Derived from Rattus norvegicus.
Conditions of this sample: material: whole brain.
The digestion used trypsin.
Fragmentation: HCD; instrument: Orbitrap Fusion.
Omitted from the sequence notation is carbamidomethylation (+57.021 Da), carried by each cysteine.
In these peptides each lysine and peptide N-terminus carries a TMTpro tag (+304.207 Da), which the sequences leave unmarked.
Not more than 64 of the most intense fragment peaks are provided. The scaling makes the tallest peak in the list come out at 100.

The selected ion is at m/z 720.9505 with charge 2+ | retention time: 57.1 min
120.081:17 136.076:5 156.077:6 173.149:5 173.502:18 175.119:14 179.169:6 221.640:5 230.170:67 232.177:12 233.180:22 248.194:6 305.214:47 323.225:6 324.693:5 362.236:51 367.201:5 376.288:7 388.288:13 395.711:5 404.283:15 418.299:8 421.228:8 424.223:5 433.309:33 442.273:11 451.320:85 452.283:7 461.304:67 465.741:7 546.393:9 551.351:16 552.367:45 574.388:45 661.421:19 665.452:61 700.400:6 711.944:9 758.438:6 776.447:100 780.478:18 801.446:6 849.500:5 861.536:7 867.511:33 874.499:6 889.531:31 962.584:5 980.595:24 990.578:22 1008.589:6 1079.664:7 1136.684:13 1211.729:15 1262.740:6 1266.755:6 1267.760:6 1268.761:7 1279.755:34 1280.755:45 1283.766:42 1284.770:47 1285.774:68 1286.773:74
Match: GVLSDLTK
How sure: 99%
Mods: only the fixed ones | Molecular formula: C52[13C]14H115N11[15N]4O19 | Error: +1.4 ppm | Matched intensity: 51% | Cleavages seen: 7 of 7 | Residues whose order the peaks leave open: none
Annotated peaks: 776.45 = b5, 451.32 = y1, 461.30 = b2, 665.45 = y3, 362.24 = b1, 305.21 = tag ion, 552.37 = y2, 574.39 = b3, 867.51 = y5, 433.31 = a2, 889.53 = b6, 980.60 = y6, 990.58 = b7, 661.42 = b4, 780.48 = y4, 546.39 = a3, 711.94 = precursor-H2O^2, 1079.66 = y7, 861.54 = a6, 758.44 = b5-H2O, 849.50 = y5-H2O, 962.58 = y6-H2O